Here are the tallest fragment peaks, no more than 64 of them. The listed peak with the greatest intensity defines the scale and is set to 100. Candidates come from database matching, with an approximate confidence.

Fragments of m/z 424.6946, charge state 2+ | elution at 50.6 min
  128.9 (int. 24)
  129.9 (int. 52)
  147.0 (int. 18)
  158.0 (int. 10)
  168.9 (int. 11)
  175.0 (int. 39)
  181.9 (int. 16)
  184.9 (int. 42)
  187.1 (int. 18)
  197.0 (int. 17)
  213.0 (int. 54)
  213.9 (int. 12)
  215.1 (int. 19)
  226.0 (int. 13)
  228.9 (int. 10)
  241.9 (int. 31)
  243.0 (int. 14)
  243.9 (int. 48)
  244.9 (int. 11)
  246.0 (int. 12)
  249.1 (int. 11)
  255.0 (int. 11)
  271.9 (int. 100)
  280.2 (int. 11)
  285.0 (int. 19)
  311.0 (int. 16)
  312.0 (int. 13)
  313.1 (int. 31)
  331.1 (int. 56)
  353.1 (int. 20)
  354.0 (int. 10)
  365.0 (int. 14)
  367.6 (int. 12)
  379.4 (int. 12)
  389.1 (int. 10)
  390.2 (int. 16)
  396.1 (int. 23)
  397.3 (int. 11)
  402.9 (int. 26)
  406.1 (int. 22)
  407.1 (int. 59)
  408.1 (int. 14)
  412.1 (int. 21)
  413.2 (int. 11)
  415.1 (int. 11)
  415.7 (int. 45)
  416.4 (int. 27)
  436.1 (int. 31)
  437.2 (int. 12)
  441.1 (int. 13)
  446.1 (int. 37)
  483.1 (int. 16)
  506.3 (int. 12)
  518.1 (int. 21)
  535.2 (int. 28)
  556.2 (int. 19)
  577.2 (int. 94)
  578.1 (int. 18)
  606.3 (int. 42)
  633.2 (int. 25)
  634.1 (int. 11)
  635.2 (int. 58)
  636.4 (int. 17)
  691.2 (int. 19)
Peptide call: ENSDDIR - 75%; else other - 25%
Peak assignments:
175.0  y1
226.0  b2-H2O
243.9  b2
313.1  b3-H2O
331.1  b3
415.7  precursor-H2O²⁺
446.1  b4
518.1  y4

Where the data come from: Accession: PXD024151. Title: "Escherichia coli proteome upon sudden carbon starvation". Sampled organism(s): Escherichia coli. Recorded for this sample: material: cells. The peptides result from digestion with trypsin. The instrument in this experiment was LTQ Orbitrap Elite; ions were fragmented by CID. Fragment m/z values are accurate only to about 0.5.